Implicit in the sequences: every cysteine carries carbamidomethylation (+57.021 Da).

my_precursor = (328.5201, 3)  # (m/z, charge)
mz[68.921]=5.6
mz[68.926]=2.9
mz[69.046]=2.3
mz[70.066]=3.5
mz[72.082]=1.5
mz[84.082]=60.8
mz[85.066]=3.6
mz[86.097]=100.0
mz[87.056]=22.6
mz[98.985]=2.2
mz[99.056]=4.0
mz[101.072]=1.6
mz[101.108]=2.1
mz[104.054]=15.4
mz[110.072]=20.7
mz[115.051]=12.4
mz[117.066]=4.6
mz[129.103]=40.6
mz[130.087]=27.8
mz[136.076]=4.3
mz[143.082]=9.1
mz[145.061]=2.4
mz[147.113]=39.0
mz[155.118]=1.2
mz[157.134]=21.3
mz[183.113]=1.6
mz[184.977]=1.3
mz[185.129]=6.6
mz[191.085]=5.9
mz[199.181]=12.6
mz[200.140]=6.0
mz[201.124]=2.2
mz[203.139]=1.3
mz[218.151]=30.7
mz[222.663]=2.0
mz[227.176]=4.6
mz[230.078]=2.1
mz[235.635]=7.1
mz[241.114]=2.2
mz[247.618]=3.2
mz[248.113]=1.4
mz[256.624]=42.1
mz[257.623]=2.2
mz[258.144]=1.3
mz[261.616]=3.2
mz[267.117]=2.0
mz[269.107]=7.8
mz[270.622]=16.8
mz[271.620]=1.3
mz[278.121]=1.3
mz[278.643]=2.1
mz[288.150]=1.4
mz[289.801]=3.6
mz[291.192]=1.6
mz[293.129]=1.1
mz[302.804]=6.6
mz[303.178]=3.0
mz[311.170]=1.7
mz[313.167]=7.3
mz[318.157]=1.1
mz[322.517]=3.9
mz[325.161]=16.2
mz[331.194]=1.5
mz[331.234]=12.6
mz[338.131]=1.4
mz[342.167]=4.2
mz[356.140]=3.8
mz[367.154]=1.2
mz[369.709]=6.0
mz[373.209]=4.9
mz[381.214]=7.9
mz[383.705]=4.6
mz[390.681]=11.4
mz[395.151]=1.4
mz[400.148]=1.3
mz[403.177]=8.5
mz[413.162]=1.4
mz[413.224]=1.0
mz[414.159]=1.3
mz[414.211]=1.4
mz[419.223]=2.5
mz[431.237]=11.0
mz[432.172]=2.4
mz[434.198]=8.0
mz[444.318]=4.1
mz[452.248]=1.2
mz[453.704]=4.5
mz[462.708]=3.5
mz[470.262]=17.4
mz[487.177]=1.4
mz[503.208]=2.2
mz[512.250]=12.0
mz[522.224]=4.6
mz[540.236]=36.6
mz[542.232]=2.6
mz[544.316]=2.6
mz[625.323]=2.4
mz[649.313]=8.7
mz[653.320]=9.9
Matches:
1. MRDHLIAK, probability 0.99
Precursor error: +0.3 ppm
Share of listed intensity explained: 60%
Backbone bonds with an ion: 6 of 7
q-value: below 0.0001
Source protein: Signal recognition particle receptor subunit alpha (Srpra, Q9DBG7)
Protein's organism: Mus musculus
Precursor neutral mass: 982.538 Da
Order taken from the database: M1-R2
Peaks accounted for: 84.082 (imm(K-NH3)), 86.097 (imm(L/I)), 101.108 (imm(K)), 104.054 (imm(M)), 110.072 (imm(H)), 129.103 (y1-H2O), 130.087 (y1-NH3), 147.113 (y1), 157.134 (internal IA-CO), 185.129 (internal IA), 199.181 (internal LI-CO), 200.140 (y2-H2O), 201.124 (y2-NH3), 218.151 (y2), 222.663 (y4++), 227.176 (internal LI), 261.616 (b4-H2O++), 270.622 (b4++), 288.150 (b2), 291.192 (y5++), 318.157 (b5-H2O++), 322.517 (parent-H2O+++), 331.234 (y3), 383.705 (b6++), 403.177 (b3), 419.223 (b7++), 444.318 (y4), 522.224 (b4-H2O), 540.236 (b4), 625.323 (a5), 653.320 (b5)

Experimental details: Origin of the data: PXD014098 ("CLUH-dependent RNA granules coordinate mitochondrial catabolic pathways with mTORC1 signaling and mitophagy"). The sample derives from Mus musculus. The sample: material: primary hepatocytes; genotype: liver-specific Cluh knockout. The digest was prepared with trypsin. Fragmentation was carried out by HCD, with Q Exactive as the instrument.